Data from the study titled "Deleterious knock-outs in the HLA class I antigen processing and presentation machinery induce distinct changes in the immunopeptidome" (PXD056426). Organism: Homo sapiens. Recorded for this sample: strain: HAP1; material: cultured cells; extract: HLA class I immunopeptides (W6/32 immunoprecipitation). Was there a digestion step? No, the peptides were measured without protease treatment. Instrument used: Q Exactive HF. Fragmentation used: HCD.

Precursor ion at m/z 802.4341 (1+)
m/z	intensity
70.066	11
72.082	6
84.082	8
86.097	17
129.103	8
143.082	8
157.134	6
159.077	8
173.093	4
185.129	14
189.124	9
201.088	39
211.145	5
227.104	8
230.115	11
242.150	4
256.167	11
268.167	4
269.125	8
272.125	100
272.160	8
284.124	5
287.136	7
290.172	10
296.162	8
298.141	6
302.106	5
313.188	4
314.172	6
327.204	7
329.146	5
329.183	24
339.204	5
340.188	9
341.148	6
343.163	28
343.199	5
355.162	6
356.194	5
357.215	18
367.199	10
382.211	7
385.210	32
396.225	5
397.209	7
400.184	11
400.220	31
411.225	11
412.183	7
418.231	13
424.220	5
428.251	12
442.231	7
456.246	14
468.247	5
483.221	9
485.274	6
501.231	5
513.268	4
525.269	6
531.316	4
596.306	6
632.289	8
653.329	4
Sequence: AEALAGTGL
How sure: high
Modifications: none | Mass error: +4.5 ppm | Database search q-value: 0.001 | Protein: Protein deacetylase HDAC6 (HDAC6, Q9UBN7) | Protein positions: 80-88 | Species: Homo sapiens
Fragment assignments: 86.097: immonium L/I; 157.134: int. AL-28; 159.077: int. GT; 173.093: a2; 185.129: int. AL; 189.124: y2; 201.088: b2; 230.115: int. AGT; 242.150: int. LAG; 256.167: int. ALA; 272.125: b3; 272.160: y3-18; 287.136: int. AGTG; 290.172: y3; 296.162: int. EAL-18; 313.188: int. ALAG; 314.172: int. EAL; 329.183: y4-18; 343.199: int. LAGT; 357.215: a4; 367.199: b4-18; 385.210: b4; 400.220: y5-18; 418.231: y5; 428.251: a5; 456.246: b5; 485.274: a6; 513.268: b6; 531.316: y6; 596.306: b7-18; 653.329: b8-18